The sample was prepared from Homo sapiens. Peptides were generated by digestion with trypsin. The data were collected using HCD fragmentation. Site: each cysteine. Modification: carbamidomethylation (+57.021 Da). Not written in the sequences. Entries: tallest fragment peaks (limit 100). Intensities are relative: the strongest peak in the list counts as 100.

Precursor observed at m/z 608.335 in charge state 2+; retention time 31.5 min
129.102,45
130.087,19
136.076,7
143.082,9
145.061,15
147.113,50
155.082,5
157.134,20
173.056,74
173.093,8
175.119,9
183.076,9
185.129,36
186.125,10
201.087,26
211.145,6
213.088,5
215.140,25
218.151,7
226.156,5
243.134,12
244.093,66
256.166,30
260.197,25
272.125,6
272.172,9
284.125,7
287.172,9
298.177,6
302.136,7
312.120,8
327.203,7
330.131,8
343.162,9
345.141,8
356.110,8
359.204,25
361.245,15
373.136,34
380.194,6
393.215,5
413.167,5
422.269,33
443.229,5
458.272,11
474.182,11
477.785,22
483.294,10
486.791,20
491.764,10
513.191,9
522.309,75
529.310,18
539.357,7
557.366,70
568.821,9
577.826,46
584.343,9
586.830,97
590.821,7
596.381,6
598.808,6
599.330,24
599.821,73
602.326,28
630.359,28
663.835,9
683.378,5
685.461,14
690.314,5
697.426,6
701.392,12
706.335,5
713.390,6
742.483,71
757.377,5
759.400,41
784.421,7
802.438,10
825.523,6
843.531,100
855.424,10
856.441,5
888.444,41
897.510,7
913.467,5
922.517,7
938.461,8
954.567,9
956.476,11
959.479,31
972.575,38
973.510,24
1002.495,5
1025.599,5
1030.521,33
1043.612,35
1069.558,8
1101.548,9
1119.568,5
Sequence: [+43.0058]-EAETGKPVTLK
Estimated probability: 99%
Calculated monoisotopic mass: 1214.6507 Da; Intensity explained: 58%; Observed mass: 1214.655 Da
Ion assignments:
y1-H2O	129.102
y1-NH3	130.087
a1	145.061
y1	147.113
b1	173.056
int. AE-CO	173.093
int. AE-H2O	183.076
int. GK	186.125
int. AE	201.087
int. TL	215.140
int. KP	226.156
b2	244.093
y2	260.197
int. AET-H2O	284.125
int. TGK	287.172
int. PVT	298.177
int. AET	302.136
a3	345.141
y3	361.245
b3	373.136
y8^2	422.269
b4	474.182
y9-H2O^2	477.785
y9^2	486.791
b5-H2O	513.191
y10^2	522.309
y5-H2O	539.357
y5	557.366
precursor-H2O^2	599.330
precursor-NH3^2	599.821
y6	685.461
y7	742.483
y8-H2O	825.523
y8	843.531
b8	855.424
b9-H2O	938.461
y9-H2O	954.567
b9	956.476
y9	972.575
y10-H2O	1025.599
y10	1043.612
b10	1069.558